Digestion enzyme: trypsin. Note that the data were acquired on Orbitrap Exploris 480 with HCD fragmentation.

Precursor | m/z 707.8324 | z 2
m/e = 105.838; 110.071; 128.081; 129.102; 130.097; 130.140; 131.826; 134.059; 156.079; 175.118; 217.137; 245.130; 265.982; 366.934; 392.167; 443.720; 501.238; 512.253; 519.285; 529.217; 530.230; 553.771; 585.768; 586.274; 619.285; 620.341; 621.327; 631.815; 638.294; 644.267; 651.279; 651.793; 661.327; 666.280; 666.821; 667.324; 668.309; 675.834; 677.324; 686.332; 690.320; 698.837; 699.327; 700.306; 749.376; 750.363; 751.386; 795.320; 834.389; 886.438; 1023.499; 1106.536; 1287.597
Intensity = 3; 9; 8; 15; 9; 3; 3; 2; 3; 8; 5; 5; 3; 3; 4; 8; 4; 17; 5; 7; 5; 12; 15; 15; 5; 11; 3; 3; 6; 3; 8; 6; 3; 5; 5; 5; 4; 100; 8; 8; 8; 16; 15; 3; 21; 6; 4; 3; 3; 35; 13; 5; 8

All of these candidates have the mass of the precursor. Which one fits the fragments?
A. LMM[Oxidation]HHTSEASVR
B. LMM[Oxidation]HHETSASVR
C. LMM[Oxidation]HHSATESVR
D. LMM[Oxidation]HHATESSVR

LMM[Oxidation]HHETSASVR, candidate B. Matched b and y ion counts: 12 for A, 15 for B, 12 for C and 12 for D.

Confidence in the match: 99%
Annotation: Imm-H 110.07, y1 175.12, a2 217.14, b2 245.13, b3 392.17, y8++ 443.72, y9++ 512.25, y5 519.29, b4 529.22, y10-CH4SO++ 553.77, y10++ 585.77, y10++ isotope 586.27, y11-CH4SO++ 619.29, y6 620.34, y11++ 651.28, b5 666.28, p-CH4SO++ 675.83, p-H2O++ 698.84, p-NH3++ 699.33, y7 749.38, b6 795.32, y8 886.44, y9 1023.50, y10-CH4SO 1106.54